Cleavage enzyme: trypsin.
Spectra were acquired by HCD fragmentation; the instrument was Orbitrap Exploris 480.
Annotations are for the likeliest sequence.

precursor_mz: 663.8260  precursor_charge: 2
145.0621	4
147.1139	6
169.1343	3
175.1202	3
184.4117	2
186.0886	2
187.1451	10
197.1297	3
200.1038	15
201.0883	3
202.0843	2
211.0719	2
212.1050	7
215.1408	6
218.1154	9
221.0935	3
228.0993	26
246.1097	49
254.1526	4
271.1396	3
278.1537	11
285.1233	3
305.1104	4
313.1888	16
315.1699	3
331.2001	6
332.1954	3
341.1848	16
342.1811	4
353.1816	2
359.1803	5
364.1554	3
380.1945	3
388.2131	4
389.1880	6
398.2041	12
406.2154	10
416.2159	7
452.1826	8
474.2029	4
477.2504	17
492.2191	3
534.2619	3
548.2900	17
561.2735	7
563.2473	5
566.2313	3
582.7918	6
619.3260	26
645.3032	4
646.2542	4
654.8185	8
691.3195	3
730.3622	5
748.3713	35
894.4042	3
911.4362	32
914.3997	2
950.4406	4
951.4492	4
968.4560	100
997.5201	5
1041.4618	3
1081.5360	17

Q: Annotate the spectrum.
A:
147.1139: y1+
278.1537: y2+
406.2154: y3+
477.2504: y4+
548.2900: y5+
619.3260: y6+
748.3713: y7+
911.4362: y8+
968.4560: y9+
1081.5360: y10+
145.0621: b2+
246.1097: b3+
416.2159: b5+
389.1880: y3-NH3+
730.3622: y7-H2O+
894.4042: y8-NH3+
950.4406: y9-H2O+
582.7918: y11-H2O++
228.0993: b3-H2O+
341.1848: b4-H2O+
398.2041: b5-H2O+
561.2735: b6-H2O+
218.1154: a3+
654.8185: precursor-H2O++
187.1451: int TL-CO
197.1297: int TL-H2O
200.1038: int AQ
201.0883: int EA
215.1408: int TL
221.0935: int GY
271.1396: int AAQ
342.1811: int AAAQ
364.1554: int YEA
951.4492: y9-H2O+ iso1

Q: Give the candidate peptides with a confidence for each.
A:
#1 SGTLGYEAAAQMK (99%)